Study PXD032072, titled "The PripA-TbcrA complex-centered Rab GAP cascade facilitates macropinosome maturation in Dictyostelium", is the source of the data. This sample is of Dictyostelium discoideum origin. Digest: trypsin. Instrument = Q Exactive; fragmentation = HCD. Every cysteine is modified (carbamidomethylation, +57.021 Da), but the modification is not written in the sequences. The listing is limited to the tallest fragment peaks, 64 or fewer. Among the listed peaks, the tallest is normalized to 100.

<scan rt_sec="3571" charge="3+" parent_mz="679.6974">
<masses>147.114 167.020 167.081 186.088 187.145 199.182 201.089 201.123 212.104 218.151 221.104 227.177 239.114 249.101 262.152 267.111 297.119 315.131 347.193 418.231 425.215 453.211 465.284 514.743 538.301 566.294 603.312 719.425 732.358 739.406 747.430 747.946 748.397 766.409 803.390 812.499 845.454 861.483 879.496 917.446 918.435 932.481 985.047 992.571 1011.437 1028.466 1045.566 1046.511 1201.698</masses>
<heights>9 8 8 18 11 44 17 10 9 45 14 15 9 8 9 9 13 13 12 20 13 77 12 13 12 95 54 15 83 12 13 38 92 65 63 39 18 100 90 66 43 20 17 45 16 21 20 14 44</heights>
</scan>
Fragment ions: 147.11 -> y1, 186.09 -> internal NA, 199.18 -> internal IL-CO, 201.09 -> internal AE, 201.12 -> y2-NH3, 218.15 -> y2, 227.18 -> internal IL, 239.11 -> internal EH-CO, 249.10 -> internal EH-H2O, 267.11 -> internal EH, 297.12 -> internal NAE-H2O, 315.13 -> internal NAE, 347.19 -> y3, 418.23 -> y4, 425.22 -> a4, 453.21 -> b4, 514.74 -> y10-NH3++, 538.30 -> a5, 566.29 -> b5, 603.31 -> y6, 732.36 -> y7, 748.40 -> b7-H2O, 766.41 -> b7, 803.39 -> y8, 861.48 -> b8-H2O, 879.50 -> b8, 917.45 -> y9, 992.57 -> b9, 1028.47 -> y10-NH3
Sequence: SVEHILSLLQNAEANAEAK - confident, 99%
Formula: C87H145N25O31
Monoisotopic mass: 2036.0538 Da
Mass error: +8.1 ppm
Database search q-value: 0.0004
Source protein: Large ribosomal subunit protein uL22 (rpl17, Q54NG2)
Residues: 89-107
Residues the ladder does not order: S1-H4, L6-S7, A14-N15